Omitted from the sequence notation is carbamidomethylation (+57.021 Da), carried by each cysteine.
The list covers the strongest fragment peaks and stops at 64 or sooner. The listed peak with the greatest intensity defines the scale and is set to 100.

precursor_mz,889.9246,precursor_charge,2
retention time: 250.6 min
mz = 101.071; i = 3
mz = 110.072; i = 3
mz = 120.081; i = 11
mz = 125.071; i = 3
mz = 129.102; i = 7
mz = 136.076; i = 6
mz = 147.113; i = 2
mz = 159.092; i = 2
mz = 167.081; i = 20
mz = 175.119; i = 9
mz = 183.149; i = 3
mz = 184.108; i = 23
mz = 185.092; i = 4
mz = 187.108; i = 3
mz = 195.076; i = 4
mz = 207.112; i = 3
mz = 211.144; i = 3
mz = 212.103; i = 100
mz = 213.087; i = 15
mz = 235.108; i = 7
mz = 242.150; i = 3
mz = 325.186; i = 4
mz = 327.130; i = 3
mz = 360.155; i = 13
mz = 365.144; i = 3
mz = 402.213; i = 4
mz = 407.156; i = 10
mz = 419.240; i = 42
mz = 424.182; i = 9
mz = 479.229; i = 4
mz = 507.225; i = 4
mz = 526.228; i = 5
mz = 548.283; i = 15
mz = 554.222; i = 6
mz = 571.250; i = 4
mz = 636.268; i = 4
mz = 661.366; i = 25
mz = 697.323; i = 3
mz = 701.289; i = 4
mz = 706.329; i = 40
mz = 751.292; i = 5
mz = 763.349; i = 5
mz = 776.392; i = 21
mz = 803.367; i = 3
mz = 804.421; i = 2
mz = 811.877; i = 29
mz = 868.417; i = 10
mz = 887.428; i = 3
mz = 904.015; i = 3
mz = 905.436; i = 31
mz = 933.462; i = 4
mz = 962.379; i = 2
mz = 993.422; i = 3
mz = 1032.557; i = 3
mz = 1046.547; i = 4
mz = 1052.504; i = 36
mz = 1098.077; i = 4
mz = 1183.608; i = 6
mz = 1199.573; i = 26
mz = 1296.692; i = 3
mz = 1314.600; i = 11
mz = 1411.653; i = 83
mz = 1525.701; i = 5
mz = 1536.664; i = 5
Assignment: (+43.01)-IPNPDFFEDLEPFR - confident, 99%
Modifications: carbamylation on the N-terminus
Measured neutral mass: 1777.835 Da
Order taken from the database: P12-F13
Peak annotations:
mz = 101.071; i = 3; assignment = none
mz = 110.072; i = 3; assignment = none
mz = 120.081; i = 11; assignment = imm F
mz = 125.071; i = 3; assignment = none
mz = 129.102; i = 7; assignment = a1
mz = 136.076; i = 6; assignment = none
mz = 147.113; i = 2; assignment = none
mz = 159.092; i = 2; assignment = none
mz = 167.081; i = 20; assignment = none
mz = 175.119; i = 9; assignment = y1
mz = 183.149; i = 3; assignment = none
mz = 184.108; i = 23; assignment = internal PN-CO
mz = 185.092; i = 4; assignment = internal PD-CO
mz = 187.108; i = 3; assignment = none
mz = 195.076; i = 4; assignment = none
mz = 207.112; i = 3; assignment = none
mz = 211.144; i = 3; assignment = none
mz = 212.103; i = 100; assignment = internal PN
mz = 213.087; i = 15; assignment = internal PD
mz = 235.108; i = 7; assignment = none
mz = 242.150; i = 3; assignment = none
mz = 325.186; i = 4; assignment = none
mz = 327.130; i = 3; assignment = internal NPD
mz = 360.155; i = 13; assignment = internal PDF
mz = 365.144; i = 3; assignment = none
mz = 402.213; i = 4; assignment = y3-NH3
mz = 407.156; i = 10; assignment = none
mz = 419.240; i = 42; assignment = y3
mz = 424.182; i = 9; assignment = internal PNPD
mz = 479.229; i = 4; assignment = none
mz = 507.225; i = 4; assignment = internal PDFF
mz = 526.228; i = 5; assignment = none
mz = 548.283; i = 15; assignment = y4
mz = 554.222; i = 6; assignment = none
mz = 571.250; i = 4; assignment = internal PNPDF
mz = 636.268; i = 4; assignment = internal PDFFE
mz = 661.366; i = 25; assignment = y5
mz = 697.323; i = 3; assignment = y11-H2O^2
mz = 701.289; i = 4; assignment = none
mz = 706.329; i = 40; assignment = y11^2
mz = 751.292; i = 5; assignment = internal PDFFED
mz = 763.349; i = 5; assignment = y12^2
mz = 776.392; i = 21; assignment = y6
mz = 803.367; i = 3; assignment = y13-NH3^2
mz = 804.421; i = 2; assignment = none
mz = 811.877; i = 29; assignment = y13^2
mz = 868.417; i = 10; assignment = none
mz = 887.428; i = 3; assignment = y7-H2O
mz = 904.015; i = 3; assignment = none
mz = 905.436; i = 31; assignment = y7
mz = 933.462; i = 4; assignment = none
mz = 962.379; i = 2; assignment = none
mz = 993.422; i = 3; assignment = none
mz = 1032.557; i = 3; assignment = none
mz = 1046.547; i = 4; assignment = none
mz = 1052.504; i = 36; assignment = y8
mz = 1098.077; i = 4; assignment = none
mz = 1183.608; i = 6; assignment = none
mz = 1199.573; i = 26; assignment = y9
mz = 1296.692; i = 3; assignment = none
mz = 1314.600; i = 11; assignment = y10
mz = 1411.653; i = 83; assignment = y11
mz = 1525.701; i = 5; assignment = y12
mz = 1536.664; i = 5; assignment = none

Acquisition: The material is from Homo sapiens. The sample: material: cell line; strain: SNU119. The protease used was trypsin. For these spectra the fragmentation method was HCD.